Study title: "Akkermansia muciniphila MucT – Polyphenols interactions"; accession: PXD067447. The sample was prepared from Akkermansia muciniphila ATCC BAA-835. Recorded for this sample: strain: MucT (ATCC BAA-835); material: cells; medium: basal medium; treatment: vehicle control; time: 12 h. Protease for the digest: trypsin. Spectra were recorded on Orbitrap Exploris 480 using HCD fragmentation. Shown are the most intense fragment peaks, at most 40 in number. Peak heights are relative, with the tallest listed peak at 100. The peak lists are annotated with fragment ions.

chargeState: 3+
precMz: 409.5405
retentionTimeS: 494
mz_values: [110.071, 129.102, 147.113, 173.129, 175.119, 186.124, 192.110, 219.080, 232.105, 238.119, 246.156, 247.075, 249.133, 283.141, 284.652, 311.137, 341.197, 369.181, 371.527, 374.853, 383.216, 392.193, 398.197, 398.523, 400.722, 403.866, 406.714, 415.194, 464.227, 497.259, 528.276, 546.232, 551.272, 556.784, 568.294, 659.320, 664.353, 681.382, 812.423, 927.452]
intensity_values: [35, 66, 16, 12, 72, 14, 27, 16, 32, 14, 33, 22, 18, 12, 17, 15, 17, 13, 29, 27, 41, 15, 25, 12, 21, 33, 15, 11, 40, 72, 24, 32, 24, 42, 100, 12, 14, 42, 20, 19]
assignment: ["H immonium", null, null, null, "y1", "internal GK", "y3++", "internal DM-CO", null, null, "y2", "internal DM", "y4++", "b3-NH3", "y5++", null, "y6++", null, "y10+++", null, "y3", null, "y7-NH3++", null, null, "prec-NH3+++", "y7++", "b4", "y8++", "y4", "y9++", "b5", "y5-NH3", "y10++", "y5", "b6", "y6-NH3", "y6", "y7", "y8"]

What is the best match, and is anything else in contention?
NGKDMLANHAR (99%)